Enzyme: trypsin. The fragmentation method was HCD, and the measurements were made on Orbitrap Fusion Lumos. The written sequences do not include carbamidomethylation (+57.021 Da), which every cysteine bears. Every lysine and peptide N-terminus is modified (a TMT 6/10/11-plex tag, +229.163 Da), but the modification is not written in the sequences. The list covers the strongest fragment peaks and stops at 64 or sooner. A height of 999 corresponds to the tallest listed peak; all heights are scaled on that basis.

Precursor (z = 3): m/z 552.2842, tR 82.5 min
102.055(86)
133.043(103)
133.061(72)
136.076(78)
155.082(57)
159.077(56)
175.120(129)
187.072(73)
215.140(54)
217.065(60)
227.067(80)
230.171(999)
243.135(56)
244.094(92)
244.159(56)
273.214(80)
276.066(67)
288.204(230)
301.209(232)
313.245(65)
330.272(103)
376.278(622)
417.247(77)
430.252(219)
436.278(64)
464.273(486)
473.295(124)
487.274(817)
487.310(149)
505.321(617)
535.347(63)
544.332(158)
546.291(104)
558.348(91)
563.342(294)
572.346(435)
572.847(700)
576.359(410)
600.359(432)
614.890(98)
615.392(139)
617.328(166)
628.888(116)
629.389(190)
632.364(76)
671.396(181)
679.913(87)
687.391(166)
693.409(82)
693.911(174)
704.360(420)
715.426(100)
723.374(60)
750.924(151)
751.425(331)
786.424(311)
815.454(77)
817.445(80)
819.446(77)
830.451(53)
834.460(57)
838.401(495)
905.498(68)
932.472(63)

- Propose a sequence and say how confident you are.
  AYVCDLSAEEIR 99%

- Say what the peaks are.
  102.055 -> imm E, 133.043 -> imm C(cam), 136.076 -> imm Y, 175.120 -> y(1), 230.171 -> cleaved tag, 273.214 -> a(1), 288.204 -> y(2), 301.209 -> b(1), 417.247 -> y(3), 436.278 -> a(2), 464.273 -> b(2), 535.347 -> a(3), 546.291 -> y(4), 563.342 -> b(3), 617.328 -> y(5), 704.360 -> y(6), 723.374 -> b(4), 817.445 -> y(7), 838.401 -> b(5), 932.472 -> y(8)